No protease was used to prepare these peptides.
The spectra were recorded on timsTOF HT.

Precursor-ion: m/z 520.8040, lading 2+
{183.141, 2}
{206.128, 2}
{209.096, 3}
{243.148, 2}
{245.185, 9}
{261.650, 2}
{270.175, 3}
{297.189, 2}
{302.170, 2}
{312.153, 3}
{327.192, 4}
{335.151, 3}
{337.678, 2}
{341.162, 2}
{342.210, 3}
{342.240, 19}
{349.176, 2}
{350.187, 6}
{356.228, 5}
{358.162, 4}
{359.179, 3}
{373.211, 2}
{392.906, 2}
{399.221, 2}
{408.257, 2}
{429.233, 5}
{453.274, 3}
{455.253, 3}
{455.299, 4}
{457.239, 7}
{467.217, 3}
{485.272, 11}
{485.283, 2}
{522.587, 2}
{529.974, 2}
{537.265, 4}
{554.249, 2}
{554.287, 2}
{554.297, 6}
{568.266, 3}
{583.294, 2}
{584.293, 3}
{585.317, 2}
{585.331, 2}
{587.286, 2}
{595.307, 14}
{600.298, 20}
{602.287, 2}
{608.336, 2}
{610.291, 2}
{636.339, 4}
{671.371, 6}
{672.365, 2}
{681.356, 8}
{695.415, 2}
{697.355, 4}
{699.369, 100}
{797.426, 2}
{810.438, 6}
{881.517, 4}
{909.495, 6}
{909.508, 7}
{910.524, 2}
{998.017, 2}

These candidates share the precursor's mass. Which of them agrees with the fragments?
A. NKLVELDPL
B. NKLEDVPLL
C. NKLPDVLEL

Answer: B
How many b and y ions match? 5 for A, 10 for B and 5 for C.

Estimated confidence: 99%
Explained peaks:
y2	245.19
y3	342.24
b2	243.15
b3	356.23
b4	485.27
b5	600.30
b6	699.37
b6^2	350.19
b8	909.51
b8^2	455.25
b6-H2O	681.36
a6	671.37
int(DVP)	312.15
int(LED)	358.16